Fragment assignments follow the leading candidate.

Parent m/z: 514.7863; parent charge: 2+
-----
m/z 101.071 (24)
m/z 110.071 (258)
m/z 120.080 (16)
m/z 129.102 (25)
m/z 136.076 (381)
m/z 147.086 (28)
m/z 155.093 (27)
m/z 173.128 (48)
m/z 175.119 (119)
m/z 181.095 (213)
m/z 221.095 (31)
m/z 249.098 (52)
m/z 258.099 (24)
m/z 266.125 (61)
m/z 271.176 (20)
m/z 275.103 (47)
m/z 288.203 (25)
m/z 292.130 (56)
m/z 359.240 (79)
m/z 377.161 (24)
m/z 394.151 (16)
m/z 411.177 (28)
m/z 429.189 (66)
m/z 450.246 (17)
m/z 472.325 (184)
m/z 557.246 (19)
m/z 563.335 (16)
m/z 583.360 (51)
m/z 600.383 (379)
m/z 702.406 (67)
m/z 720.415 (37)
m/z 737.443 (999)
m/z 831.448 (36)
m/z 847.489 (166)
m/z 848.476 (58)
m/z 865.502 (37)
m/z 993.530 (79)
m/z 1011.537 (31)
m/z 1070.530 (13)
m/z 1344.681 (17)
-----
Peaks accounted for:
  101.071 imm. Q
  110.071 imm. H
  136.076 imm. Y
  175.119 y1
  266.125 int. QH
  271.176 y2-NH3
  275.103 b2-NH3
  288.203 y2
  292.130 b2
  359.240 y3
  411.177 b3-H2O
  429.189 b3
  450.246 int. HQLA
  472.325 y4
  557.246 b4
  583.360 y5-NH3
  600.383 y5
  720.415 y6-NH3
  737.443 y6
  848.476 y7-NH3
  865.502 y7
Candidates:
1. YQHQLALR, 99%
PTMs: none | Molecular formula: C46H73N15O12 | Monoisotopic mass: 1027.5563 Da | Residues whose order the peaks leave open: none

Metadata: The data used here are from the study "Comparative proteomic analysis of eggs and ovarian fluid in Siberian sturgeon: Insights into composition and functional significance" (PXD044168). Sample: Acipenser baerii. Comparative proteomic study of eggs and ovarian fluid collected from the same five hormonally stimulated Siberian sturgeon females in the spawning season. The aim was to characterise the protein composition of both materials and identify differentially abundant proteins and their functions. enzyme=trypsin. Data acquired on Orbitrap Exploris 480.